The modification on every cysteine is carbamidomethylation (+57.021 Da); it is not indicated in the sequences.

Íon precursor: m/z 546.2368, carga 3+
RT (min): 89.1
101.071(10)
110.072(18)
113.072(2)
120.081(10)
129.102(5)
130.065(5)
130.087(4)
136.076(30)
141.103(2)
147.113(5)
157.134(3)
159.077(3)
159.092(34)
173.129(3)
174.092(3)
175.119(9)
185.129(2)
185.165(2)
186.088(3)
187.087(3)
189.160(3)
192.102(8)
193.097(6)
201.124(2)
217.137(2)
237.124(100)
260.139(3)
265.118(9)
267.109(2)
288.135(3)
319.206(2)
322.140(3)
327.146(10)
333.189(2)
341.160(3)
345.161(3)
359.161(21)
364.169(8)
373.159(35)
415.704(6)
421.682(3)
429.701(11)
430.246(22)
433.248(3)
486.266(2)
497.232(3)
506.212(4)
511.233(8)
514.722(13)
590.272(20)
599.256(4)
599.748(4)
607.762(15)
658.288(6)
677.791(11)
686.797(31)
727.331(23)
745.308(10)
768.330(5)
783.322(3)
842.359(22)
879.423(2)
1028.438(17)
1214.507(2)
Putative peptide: TYGTWWDHCPSAR (prob. 99%)
Formula: C73H97N21O21S; Calculated monoisotopic mass: 1635.6889 Da; Error: -0.2 ppm; Cleavages seen: 11 of 12; Protein match: F-box and leucine rich repeat protein 4 (FBXL4, A0A8V0XJK1); Observed mass: 1635.689 Da; Order taken from the database: S11-A12
Explained peaks:
mz,ion
110.072,imm H
136.076,imm Y
159.077,internal GT
159.092,imm W
175.119,y1
237.124,a2
260.139,internal TW-CO
265.118,b2
288.135,internal TW
322.140,b3
333.189,y3
364.169,y6 2+
421.682,y7 2+
430.246,y4
506.212,y8-NH3 2+
514.722,y8 2+
590.272,y5
607.762,y9 2+
658.288,y10 2+
677.791,y11-H2O 2+
686.797,y11 2+
727.331,y6
768.330,y12 2+
842.359,y7
1028.438,y8
1214.507,y9

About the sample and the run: Conditions of this sample: organism: Gallus gallus; fraction: high-pH fraction 7. For digestion, trypsin was used. Which instrument and fragmentation? Q Exactive and HCD.